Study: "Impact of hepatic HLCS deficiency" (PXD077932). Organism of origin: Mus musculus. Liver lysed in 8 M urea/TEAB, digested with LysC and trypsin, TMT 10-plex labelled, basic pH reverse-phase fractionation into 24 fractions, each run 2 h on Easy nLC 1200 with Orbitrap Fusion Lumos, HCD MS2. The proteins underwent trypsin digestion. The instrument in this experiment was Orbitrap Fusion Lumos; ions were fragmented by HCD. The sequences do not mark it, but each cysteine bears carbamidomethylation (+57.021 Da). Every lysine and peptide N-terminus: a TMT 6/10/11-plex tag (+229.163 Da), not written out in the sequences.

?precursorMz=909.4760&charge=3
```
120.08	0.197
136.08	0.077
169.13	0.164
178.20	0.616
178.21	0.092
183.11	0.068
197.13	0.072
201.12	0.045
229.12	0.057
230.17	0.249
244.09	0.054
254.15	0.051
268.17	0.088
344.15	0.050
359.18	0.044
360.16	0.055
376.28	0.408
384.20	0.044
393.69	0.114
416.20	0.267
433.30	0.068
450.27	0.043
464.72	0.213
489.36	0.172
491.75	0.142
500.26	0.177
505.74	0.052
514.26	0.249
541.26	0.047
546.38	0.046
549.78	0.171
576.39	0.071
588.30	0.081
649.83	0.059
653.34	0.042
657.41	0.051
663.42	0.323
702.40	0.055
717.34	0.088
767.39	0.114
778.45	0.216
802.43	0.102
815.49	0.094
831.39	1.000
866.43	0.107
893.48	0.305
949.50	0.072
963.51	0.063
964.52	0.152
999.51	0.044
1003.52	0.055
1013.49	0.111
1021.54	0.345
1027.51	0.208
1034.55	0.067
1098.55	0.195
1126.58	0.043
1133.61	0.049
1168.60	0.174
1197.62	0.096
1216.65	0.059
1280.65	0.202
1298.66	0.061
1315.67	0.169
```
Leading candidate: GPGM[+15.9949]ENPVAVTIFFGAN[+0.9840]DSSLK
Estimated confidence: likely
Not ruled out: GP[+15.9949]GMENPVAVTIFFGAN[+0.9840]DSSLK - unlikely
Source protein: Isoamyl acetate-hydrolyzing esterase 1 homolog (Iah1, Q9DB29) | Organism: Mus musculus
Matched peaks (first sequence): 831.39 = b(6); 376.28 = y(1); 1021.54 = y(8); 663.42 = y(4); 893.48 = y(6); 230.17 = tag ion; 778.45 = y(5); 1027.51 = b(8); 1280.65 = b(11)-H2O; 120.08 = imm(F); 1098.55 = b(9); 1168.60 = y(9); 489.36 = y(2); 1315.67 = y(10); 169.13 = int PV-CO; 964.52 = y(7); 767.39 = b(6)-CH4SO; 1197.62 = b(10); 268.17 = int PVA; 717.34 = b(5); 588.30 = b(4); 197.13 = int PV; 576.39 = y(3); 183.11 = int VT-H2O; 1034.55 = b(9)-CH4SO; 963.51 = b(8)-CH4SO; 1298.66 = b(11); 1003.52 = y(8)-H2O; 244.09 = int EN; 1133.61 = b(10)-CH4SO; 201.12 = int VT; 999.51 = a(8); 653.34 = b(5)-CH4SO